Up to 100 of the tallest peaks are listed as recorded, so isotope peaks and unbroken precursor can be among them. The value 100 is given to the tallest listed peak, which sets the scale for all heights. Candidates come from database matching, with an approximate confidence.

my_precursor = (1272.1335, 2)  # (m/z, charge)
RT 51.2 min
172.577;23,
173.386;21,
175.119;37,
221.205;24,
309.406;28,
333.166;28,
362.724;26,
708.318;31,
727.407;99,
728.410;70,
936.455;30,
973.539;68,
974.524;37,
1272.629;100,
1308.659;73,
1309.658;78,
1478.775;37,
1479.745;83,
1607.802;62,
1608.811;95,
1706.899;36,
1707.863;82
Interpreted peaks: 727.407 = y6; 1608.811 = y14 M+1; 1309.658 = y11 M+1; 1308.659 = y11; 728.410 = y6 M+1; 973.539 = y8; 1607.802 = y14; 175.119 = y1; 1478.775 = y13; 1706.899 = y15; 936.455 = b8
Best match: TDITDYKVEGIGYDFVPQVLDR (prob. 90%)
Modifications: none
Calculated mass: 2542.2591 Da
Precursor error: -2.6 ppm
Intensity explained: 59%
Bonds covered: 7 of 21
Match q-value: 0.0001
Source protein: Cystathionine beta-synthase (CYS4, P32582)
Order not shown by the fragments: T1-K7, G10-I11, G12-D14, F15-V16, P17-D21

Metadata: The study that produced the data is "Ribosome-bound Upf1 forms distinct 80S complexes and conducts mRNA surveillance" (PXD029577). Sample: Saccharomyces cerevisiae. Recorded for this sample: method: Orbitrap Fusion Lumos, C-terminal FLAG tag dataset. Protein cleavage by trypsin.